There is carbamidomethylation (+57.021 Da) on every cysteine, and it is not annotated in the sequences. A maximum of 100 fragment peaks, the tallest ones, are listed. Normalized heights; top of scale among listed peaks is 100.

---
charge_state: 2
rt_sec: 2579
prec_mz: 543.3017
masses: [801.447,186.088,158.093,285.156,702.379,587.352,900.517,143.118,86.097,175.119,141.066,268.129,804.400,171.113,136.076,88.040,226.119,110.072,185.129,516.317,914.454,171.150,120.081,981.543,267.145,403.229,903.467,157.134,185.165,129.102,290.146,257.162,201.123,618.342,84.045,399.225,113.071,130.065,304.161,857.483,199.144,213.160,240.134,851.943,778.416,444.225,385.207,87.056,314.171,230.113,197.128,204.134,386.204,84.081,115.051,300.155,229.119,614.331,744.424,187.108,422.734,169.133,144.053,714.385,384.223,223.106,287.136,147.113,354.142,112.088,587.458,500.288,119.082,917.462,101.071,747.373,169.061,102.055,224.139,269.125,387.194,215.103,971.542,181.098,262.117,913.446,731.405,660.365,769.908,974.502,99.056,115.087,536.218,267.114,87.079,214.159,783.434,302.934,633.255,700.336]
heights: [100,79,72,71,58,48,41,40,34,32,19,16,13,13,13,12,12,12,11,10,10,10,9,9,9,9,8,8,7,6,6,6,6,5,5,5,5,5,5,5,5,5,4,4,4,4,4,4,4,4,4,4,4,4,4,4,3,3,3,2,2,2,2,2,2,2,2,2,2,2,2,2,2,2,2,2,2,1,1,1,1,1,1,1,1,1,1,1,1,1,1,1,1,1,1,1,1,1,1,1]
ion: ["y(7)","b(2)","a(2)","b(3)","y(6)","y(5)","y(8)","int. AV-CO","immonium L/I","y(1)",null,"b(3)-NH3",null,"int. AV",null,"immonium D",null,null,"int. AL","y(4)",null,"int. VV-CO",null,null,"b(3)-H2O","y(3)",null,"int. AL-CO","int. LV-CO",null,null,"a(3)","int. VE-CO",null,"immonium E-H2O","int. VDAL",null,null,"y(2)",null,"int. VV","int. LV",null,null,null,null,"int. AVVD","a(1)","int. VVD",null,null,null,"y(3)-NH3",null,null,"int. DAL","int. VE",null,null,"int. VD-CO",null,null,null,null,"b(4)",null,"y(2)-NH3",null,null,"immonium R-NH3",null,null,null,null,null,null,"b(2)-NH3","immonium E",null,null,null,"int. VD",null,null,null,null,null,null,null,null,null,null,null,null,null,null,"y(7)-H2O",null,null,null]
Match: NAVVDALVER
Certainty: 99%
PTMs: none
Chemical formula: C46H80N14O16
Species: Frankia alni

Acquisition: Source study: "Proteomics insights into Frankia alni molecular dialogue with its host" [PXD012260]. The sample was prepared from Frankia alni ACN14a. Recorded for this sample: strain: ACN14a. Enzyme: trypsin. Note that the instrument was Q Exactive.